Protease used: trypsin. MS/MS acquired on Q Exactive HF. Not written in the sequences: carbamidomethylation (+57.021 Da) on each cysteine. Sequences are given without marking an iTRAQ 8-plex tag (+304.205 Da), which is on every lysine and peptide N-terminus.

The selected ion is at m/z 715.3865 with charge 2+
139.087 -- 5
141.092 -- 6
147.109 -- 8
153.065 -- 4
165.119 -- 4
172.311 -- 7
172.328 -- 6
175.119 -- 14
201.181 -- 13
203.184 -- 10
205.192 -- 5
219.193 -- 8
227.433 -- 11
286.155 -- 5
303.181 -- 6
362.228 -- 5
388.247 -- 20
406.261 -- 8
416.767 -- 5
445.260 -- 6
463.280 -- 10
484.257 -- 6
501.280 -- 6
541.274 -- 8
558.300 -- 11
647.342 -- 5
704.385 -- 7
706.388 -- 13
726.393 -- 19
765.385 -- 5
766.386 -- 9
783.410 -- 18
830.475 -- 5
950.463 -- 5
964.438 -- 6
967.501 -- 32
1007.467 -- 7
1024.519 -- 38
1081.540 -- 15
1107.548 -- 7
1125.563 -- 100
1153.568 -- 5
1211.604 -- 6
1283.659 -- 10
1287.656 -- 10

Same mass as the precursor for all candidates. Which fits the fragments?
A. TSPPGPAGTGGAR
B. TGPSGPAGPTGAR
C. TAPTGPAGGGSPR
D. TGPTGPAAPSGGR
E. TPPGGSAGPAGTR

Option B, TGPSGPAGPTGAR.

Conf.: confident
Interpreted peaks:
175.119: y1
286.155: y3-NH3
303.181: y3
406.261: b1
463.280: b2
484.257: y11++
501.280: y5
541.274: y6-NH3
558.300: y6
704.385: b5
706.388: precursor-H2O++
726.393: y8
766.386: y9-NH3
783.410: y9
950.463: y11-NH3
967.501: y11
1024.519: y12